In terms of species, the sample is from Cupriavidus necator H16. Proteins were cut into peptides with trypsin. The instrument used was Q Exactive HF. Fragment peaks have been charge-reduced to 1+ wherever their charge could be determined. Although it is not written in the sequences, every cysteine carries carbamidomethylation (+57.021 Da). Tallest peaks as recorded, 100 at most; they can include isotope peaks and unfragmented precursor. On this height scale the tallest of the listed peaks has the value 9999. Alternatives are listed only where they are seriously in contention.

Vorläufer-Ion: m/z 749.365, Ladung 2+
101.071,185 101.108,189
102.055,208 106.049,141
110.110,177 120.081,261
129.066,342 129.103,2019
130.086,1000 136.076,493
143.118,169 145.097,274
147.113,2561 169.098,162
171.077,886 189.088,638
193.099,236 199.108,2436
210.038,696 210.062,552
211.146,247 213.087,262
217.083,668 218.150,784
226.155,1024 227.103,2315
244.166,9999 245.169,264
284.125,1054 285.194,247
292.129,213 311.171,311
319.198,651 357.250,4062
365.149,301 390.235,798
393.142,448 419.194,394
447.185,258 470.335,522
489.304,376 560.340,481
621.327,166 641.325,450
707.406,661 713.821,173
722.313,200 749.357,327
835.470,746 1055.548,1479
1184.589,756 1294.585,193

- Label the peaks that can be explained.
  y1 +K 147.11; y2 +A 218.15; y3 +T 319.20; y4 +A 390.24; y5 +V 489.30; y6 +A 560.34; y7 +F 707.41; y8 +Q 835.47; y10 +GY 1055.55; y11 +E 1184.59; y12(2+) +P 641.33; b2 +TD 217.08; y1-H2O 129.10; y1-NH3 130.09; a2 189.09; int PEG 284.13; int PEGY 447.19; int PEGYQF 722.31; Q immonium 101.07; K immonium 101.11; E immonium 102.06; F immonium 120.08; Y immonium 136.08

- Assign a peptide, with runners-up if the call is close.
  * TDPEGYQFAVATAK, probability 99%

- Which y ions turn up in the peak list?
  y1, y2, y3, y4, y5, y6, y7, y8, y10, y11 and y12.

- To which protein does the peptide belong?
  Lipopolysaccharide export system protein LptA (lptA, Q0KEN2), residues 82 to 95.